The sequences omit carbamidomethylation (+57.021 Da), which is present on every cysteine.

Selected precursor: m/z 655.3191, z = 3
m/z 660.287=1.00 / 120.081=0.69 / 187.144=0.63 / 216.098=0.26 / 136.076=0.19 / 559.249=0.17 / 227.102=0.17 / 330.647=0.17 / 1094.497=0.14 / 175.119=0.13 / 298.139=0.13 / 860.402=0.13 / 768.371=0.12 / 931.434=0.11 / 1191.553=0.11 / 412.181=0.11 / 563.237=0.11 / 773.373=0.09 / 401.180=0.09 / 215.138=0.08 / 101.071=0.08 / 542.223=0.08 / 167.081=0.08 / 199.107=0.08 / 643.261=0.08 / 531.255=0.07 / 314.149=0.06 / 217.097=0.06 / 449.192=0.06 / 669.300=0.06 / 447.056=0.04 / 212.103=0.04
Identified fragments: [(175.119, "y1 +R"), (449.192, "y3 +CN"), (563.237, "y4 +N"), (660.287, "y5 +P"), (330.647, "y5²⁺"), (860.402, "y7 +SL"), (1094.497, "y9 +SF"), (215.138, "b2 +TL"), (643.261, "y5-NH3"), (187.144, "a2"), (199.107, "int(PE-CO)"), (212.103, "int(PN)"), (227.102, "int(PE)"), (298.139, "int(PEA)"), (412.181, "int(PEAN)"), (559.249, "int(PEANF)"), (120.081, "F immonium")]
Peptide call: TLPEANFPSFSLPNCNR, strong, 90%
Modifications: only the fixed ones
Precursor error: +4.9 ppm
Share of listed intensity explained: 72%
Precursor neutral mass: 1962.935 Da
Stretches of unproven order: T1-L2, P3-P8, S9-F10, S11-L12, C15-N16

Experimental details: Derived from Mus musculus. Experimental condition: strain: CD1; material: plasma; extract: heparin-bound fraction; health: normal pancreas. The protease used was trypsin. Instrument = Q Exactive.